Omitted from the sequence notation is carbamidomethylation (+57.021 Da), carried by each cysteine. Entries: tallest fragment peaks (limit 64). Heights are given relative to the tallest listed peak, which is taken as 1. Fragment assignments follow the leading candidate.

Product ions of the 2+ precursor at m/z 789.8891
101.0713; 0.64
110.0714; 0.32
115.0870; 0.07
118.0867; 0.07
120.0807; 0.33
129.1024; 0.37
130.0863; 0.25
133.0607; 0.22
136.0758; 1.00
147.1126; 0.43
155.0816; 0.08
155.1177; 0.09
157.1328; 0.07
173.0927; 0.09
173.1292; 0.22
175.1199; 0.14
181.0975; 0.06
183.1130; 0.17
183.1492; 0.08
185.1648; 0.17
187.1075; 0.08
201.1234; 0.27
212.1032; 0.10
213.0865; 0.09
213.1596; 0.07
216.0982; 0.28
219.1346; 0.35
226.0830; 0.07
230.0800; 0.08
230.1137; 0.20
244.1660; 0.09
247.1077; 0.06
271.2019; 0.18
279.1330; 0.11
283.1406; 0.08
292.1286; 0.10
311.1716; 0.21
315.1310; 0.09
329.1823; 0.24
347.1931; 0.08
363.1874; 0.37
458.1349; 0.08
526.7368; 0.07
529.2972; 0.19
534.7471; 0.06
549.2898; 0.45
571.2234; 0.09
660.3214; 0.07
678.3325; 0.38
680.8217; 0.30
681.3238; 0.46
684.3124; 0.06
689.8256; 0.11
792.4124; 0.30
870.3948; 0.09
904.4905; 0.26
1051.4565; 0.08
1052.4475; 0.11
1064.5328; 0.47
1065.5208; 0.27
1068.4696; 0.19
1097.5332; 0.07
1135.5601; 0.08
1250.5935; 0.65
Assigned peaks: 101.07 -> immonium Q, 129.10 -> y1-H2O, 130.09 -> y1-NH3, 147.11 -> y1, 173.13 -> a2, 183.11 -> b2-H2O, 187.11 -> int. SV, 201.12 -> b2, 216.10 -> int. SQ, 311.17 -> b3-H2O, 315.13 -> int. QN[Deamidated]A, 329.18 -> b3, 363.19 -> y3, 549.29 -> y5, 660.32 -> y6-H2O, 678.33 -> y6, 680.82 -> y12-H2O²⁺, 681.32 -> y12-NH3²⁺, 689.83 -> y12²⁺, 904.49 -> y8, 1064.53 -> y9, 1135.56 -> y10, 1250.59 -> y11
Top candidate: LSQN[Deamidated]ACILESVSEK (confidence 99%)
Modifications: deamidation on N4
Elemental formula: C65H111N17O26S
Theoretical neutral mass: 1577.7607 Da
Precursor error: +1.9 ppm
Cleavages seen: 9 of 13
From protein: STE20-like serine/threonine-protein kinase (SLK, Q9H2G2)
Taxon: Homo sapiens

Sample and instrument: Sample origin: Homo sapiens. Conditions of this sample: extract: multidrug inhibitor bead kinase enrichment; method: 2 m monolithic silica-C18 column, Q Exactive. Peptides were generated by digestion with trypsin. Dissociation method: HCD.